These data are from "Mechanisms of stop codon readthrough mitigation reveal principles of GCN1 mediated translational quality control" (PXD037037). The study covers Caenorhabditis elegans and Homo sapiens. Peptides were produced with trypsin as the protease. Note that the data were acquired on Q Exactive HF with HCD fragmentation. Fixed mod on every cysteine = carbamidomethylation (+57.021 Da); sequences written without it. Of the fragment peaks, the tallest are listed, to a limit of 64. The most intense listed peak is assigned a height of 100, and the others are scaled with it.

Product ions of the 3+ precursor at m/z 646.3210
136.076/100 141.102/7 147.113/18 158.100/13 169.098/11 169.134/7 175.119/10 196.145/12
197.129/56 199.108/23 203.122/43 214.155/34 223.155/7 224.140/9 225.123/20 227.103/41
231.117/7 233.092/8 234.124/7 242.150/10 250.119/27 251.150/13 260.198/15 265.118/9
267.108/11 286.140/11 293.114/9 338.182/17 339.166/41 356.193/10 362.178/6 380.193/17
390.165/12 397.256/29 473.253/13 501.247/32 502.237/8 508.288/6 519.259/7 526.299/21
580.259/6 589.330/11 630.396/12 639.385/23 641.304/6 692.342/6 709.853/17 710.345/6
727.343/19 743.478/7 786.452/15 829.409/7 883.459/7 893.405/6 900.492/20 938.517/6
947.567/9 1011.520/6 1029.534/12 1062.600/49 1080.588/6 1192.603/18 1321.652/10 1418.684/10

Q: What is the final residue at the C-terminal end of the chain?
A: Residue: lysine (K).

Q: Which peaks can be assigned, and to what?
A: y_1 147.113, y_2 260.198, y_3 397.256, y_4 526.299, y_5 639.385, y_6 786.452, y_7 900.492, y_8 1029.534, y_9 1192.603, y_10 1321.652, y_11(2+) 709.853, b_2 242.150, b_3 356.193, b_4 519.259, y_4-H2O 508.288, y_8-H2O 1011.520, b_2-H2O 224.140, b_2-NH3 225.123, b_3-H2O 338.182, b_3-NH3 339.166, b_4-H2O 501.247, b_6-H2O 727.343, a_2 214.155, int(PE-CO) 199.108, int(HL-CO) 223.155, int(PE) 227.103, int(HL) 251.150, int(EY-CO) 265.118, int(EH) 267.108, int(EY) 293.114, int(LEH) 380.193, int(YPE) 390.165, immonium Y 136.076

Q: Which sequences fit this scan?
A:
  QINYPEYENFLEHLK (secure)

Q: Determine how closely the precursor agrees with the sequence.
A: Error in ppm: +2.3 (calculated m/z 646.3195).

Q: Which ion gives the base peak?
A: Identity of m/z 136.076: immonium Y - the immonium ion of tyrosine.